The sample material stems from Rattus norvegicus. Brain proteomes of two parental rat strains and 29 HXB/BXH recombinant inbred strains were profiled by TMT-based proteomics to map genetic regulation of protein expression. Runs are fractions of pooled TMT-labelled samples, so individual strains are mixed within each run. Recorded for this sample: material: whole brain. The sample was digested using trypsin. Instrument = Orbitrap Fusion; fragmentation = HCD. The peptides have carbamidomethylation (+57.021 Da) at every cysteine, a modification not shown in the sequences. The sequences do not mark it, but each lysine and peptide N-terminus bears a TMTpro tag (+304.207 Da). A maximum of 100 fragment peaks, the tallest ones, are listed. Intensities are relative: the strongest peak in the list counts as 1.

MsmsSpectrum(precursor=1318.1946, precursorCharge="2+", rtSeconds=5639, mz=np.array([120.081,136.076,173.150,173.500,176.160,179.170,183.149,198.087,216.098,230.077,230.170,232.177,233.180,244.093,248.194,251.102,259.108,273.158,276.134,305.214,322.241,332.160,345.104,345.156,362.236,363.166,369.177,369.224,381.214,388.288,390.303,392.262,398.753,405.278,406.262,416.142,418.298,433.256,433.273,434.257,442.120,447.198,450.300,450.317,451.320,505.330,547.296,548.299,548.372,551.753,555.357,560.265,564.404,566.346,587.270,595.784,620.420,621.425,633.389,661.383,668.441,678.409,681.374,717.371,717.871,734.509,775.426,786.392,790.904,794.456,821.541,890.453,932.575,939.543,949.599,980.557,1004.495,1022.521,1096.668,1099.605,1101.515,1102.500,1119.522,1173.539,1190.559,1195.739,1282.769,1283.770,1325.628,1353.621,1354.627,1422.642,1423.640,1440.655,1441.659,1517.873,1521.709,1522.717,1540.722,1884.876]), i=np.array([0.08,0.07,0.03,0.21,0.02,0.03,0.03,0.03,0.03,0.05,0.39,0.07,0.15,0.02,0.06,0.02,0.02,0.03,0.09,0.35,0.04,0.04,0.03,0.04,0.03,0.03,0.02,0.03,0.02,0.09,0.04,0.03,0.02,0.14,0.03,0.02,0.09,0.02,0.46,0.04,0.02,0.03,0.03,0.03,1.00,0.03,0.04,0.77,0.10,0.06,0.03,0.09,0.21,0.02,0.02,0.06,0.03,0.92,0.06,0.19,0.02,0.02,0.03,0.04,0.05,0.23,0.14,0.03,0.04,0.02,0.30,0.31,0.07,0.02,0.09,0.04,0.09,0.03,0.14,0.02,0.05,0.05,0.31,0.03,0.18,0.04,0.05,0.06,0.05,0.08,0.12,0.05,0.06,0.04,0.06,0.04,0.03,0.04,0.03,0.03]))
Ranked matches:
* QDLNDNDAYSVFQSIGLK, very high, 99%
PTMs: only the fixed ones
Formula: C104[13C]14H185N25[15N]4O38
Calculated monoisotopic mass: 2634.3786 Da
Precursor mass error: -1.5 ppm
Bond coverage: 17 of 17
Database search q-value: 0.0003
Measured neutral mass: 2634.375 Da
Residues whose order the peaks leave open: none
Peaks accounted for: F immonium (120.081) | Y immonium (136.076) | internal-QS-H2O (198.087) | internal-QS (216.098) | internal-ND (230.077) | internal-YS (251.102) | internal-FQ (276.134) | intact tag (305.214) | internal-DND (345.104) | internal-FQS-H2O (345.156) | internal-FQS (363.166) | a(1) (405.278) | internal-DNDA (416.142) | b(1) (433.273) | y(1) (451.320) | b(2) (548.299) | y(2) (564.404) | y(3) (621.425) | a(3) (633.389) | b(3) (661.383) | y(4) (734.509) | b(4) (775.426) | y(5) (821.541) | b(5) (890.453) | y(6)-NH3 (932.575) | y(6) (949.599) | b(6) (1004.495) | y(7) (1096.668) | b(7)-H2O (1101.515) | b(7)-NH3 (1102.500) | b(7) (1119.522) | b(8)-NH3 (1173.539) | b(8) (1190.559) | y(8) (1195.739) | y(9) (1282.769) | y(9) iso1 (1283.770) | a(9) (1325.628) | b(9) (1353.621) | b(9) iso1 (1354.627) | b(10)-H2O (1422.642) | b(10)-NH3 (1423.640) | b(10) (1440.655) | b(10) iso1 (1441.659) | b(11)-H2O (1521.709) | b(11)-H2O iso1 (1522.717)